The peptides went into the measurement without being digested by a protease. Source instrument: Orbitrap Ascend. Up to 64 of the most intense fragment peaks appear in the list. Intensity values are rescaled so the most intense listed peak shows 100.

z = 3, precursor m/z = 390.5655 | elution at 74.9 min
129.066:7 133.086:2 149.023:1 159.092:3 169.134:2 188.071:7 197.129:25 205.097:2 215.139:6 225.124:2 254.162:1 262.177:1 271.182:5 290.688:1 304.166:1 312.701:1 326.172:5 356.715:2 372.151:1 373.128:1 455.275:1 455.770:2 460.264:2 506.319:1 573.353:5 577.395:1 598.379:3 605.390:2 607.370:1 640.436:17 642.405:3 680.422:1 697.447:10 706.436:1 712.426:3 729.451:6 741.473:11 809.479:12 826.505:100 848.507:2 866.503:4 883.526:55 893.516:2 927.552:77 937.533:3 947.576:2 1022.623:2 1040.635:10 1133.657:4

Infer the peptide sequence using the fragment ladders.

The precursor ion (m/z 390.5655, charge 3+) has a neutral mass of 1168.675 Da.

Beginning at water plus a proton (19.018), read the y ions from the C-terminus:
y1 205.097: +186.079 = W
y2 304.166: +99.069 = V
y3 460.264: +156.098 = R
y4 573.353: +113.089 = L/I
y5 729.451: +156.098 = R
y6 826.505: +97.054 = P
y7 927.552: +101.047 = T
y8 1040.635: +113.083 = L/I
Subtracting the last y ion from MH+: 129.05 = E

Peptide: EITPRIRVW | calculated mass: 1168.672 Da. The steps do not tell L from I, so the letters chosen there are not shown by the ladders.

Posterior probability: 99%
Peak identities: 826.505 = y6+ | 927.552 = y7+ | 809.479 = y6-NH3+ | 1040.635 = y8+ | 729.451 = y5+ | 215.139 = a2+ | 573.353 = y4+ | 326.172 = b3-H2O+ | 159.092 = W immonium | 712.426 = y5-NH3+ | 1022.623 = y8-H2O+ | 848.507 = b7-H2O+ | 205.097 = y1+ | 455.770 = y7-NH3++ | 225.124 = b2-H2O+ | 947.576 = b8-H2O+ | 356.715 = y5-NH3++ | 460.264 = y3+ | 455.275 = y7-H2O++ | 254.162 = internal PR | 304.166 = y2+